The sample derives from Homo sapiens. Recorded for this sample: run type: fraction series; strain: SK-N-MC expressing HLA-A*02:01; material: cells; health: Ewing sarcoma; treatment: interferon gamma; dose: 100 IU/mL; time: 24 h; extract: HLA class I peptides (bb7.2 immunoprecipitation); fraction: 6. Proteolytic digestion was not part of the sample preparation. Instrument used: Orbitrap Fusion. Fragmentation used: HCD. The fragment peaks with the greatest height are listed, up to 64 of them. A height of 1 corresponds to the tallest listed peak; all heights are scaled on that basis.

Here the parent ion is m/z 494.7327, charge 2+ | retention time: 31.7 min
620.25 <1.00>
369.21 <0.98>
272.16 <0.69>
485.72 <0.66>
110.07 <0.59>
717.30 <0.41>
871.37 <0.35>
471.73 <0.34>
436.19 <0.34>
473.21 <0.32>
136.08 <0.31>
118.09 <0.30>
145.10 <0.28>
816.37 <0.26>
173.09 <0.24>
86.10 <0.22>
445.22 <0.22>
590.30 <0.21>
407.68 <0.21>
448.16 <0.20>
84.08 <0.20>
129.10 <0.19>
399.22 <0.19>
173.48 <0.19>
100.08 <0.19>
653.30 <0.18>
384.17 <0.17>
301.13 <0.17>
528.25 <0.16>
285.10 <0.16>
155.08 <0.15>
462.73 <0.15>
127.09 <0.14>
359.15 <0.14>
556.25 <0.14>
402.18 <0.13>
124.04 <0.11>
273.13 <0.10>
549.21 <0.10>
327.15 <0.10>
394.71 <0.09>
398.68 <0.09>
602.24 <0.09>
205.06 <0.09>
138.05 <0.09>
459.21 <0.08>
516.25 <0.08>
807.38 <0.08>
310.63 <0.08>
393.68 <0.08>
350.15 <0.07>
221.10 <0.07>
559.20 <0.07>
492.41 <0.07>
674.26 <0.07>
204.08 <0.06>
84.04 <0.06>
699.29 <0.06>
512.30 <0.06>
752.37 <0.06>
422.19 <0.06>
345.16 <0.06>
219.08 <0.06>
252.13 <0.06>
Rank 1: ATYHM(ox)PPGV
Reliability: 99%
Calculated monoisotopic mass: 987.4484 Da; Precursor mass error: +2.5 ppm; Bonds covered: 8 of 8; Measured neutral mass: 987.451 Da
Annotation: 620.25 [b5] | 369.21 [y4] | 272.16 [y3] | 485.72 [parent-H2O++] | 110.07 [H immonium] | 717.30 [b6] | 871.37 [b8] | 436.19 [b8++] | 473.21 [b4] | 136.08 [Y immonium] | 118.09 [y1] | 145.10 [a2] | 816.37 [y7] | 173.09 [b2] | 445.22 [a4] | 407.68 [b7++] | 448.16 [YHM(ox) internal] | 100.08 [y1-H2O] | 653.30 [y6] | 384.17 [TYH-H2O internal] | 301.13 [YH internal] | 285.10 [HM(ox) internal] | 155.08 [b2-H2O] | 462.73 [parent-CH4SO++] | 359.15 [b6++] | 556.25 [b5-CH4SO] | 402.18 [TYH internal] | 273.13 [YH-CO internal] | 549.21 [TYHM(ox) internal] | 327.15 [y6++] | 398.68 [b7-H2O++] | 602.24 [b5-H2O] | 459.21 [y8++] | 516.25 [y5] | 807.38 [b8-CH4SO] | 310.63 [b5++] | 350.15 [b6-H2O++] | 699.29 [b6-H2O] | 752.37 [y7-CH4SO] | 252.13 [PPG internal]